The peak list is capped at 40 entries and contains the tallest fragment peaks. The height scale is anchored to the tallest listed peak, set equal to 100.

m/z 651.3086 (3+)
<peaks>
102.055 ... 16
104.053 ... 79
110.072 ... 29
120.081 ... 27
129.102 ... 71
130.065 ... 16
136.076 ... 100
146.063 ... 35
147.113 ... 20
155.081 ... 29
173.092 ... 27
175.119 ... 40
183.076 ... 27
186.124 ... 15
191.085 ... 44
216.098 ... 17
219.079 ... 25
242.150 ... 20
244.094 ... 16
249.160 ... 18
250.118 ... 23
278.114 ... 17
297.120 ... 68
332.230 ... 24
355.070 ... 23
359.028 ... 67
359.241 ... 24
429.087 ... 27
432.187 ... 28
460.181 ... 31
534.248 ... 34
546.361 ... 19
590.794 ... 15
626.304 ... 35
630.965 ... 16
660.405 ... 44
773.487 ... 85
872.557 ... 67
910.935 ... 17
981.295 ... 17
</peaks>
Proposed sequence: MSNEEDC[Carbamidomethyl]DVVINTLGKK
Certainty: 99%
Mods: carbamidomethylation on C7; Molecular formula: C79H134N22O31S2; Calculated monoisotopic mass: 1950.9027 Da; Mass error: +0.7 ppm; Share of listed intensity explained: 39%; Bond coverage: 9 of 16; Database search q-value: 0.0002; Species: Felis catus; Order taken from the database: N3-D8, T13-L14, G15-K16
Marked peaks:
<peaks>
102.055 ... 16 imm E
104.053 ... 79 imm M
110.072 ... 29 unassigned
120.081 ... 27 unassigned
129.102 ... 71 y(1)-H2O
130.065 ... 16 unassigned
136.076 ... 100 unassigned
146.063 ... 35 unassigned
147.113 ... 20 y(1)
155.081 ... 29 unassigned
173.092 ... 27 unassigned
175.119 ... 40 unassigned
183.076 ... 27 unassigned
186.124 ... 15 unassigned
191.085 ... 44 a(2)
216.098 ... 17 unassigned
219.079 ... 25 b(2)
242.150 ... 20 unassigned
244.094 ... 16 unassigned
249.160 ... 18 unassigned
250.118 ... 23 unassigned
278.114 ... 17 unassigned
297.120 ... 68 unassigned
332.230 ... 24 y(3)
355.070 ... 23 unassigned
359.028 ... 67 unassigned
359.241 ... 24 unassigned
429.087 ... 27 unassigned
432.187 ... 28 unassigned
460.181 ... 31 unassigned
534.248 ... 34 unassigned
546.361 ... 19 y(5)
590.794 ... 15 unassigned
626.304 ... 35 unassigned
630.965 ... 16 unassigned
660.405 ... 44 y(6)
773.487 ... 85 y(7)
872.557 ... 67 y(8)
910.935 ... 17 y(16)(2+)
981.295 ... 17 b(8)
</peaks>

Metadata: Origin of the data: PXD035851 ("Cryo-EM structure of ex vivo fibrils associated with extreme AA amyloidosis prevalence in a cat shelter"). This one is from Felis catus. Digested with trypsin. Fragmentation was carried out by HCD, with Q Exactive as the instrument.